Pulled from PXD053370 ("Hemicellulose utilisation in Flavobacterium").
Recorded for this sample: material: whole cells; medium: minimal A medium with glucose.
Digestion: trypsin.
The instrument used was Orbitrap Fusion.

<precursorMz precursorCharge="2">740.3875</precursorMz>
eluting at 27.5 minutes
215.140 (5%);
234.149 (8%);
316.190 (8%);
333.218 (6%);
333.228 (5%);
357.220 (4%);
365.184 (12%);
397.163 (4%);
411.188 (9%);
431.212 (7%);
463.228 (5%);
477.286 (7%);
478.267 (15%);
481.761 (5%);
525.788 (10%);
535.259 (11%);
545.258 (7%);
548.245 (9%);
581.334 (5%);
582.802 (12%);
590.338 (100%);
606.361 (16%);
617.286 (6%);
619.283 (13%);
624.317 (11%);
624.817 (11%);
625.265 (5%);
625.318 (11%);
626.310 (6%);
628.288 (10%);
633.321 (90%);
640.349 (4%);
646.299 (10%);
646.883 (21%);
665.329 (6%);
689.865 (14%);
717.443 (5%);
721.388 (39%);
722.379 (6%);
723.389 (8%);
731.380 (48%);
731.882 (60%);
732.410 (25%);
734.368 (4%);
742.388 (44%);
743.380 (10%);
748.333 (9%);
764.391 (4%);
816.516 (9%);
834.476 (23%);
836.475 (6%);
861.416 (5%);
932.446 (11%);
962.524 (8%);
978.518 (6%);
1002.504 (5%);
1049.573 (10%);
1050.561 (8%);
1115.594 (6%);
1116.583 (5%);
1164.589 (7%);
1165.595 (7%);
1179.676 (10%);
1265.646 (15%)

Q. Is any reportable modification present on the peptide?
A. Yes. Modification entry: oxidation on M11.

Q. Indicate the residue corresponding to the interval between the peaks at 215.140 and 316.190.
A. The gap is 101.050, which matches threonine (T), residue mass 101.048.

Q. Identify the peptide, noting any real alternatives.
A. TLTDAQIDKIM[+15.9949]SK
Probability correct: 99%

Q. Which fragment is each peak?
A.
* 234.149 = y2
* 978.518 = y8
* 1049.573 = y9
* 1164.589 = y10
* 582.802 = y10++
* 1265.646 = y11
* 633.321 = y11++
* 689.865 = y12++
* 215.140 = b2
* 316.190 = b3
* 431.212 = b4
* 743.380 = b7
* 624.317 = y11-H2O++
* 624.817 = y11-NH3++
* 731.380 = prec-H2O++
* 731.882 = prec-NH3++
* 625.318 = y11-NH3++ M+1
* 1165.595 = y10 M+1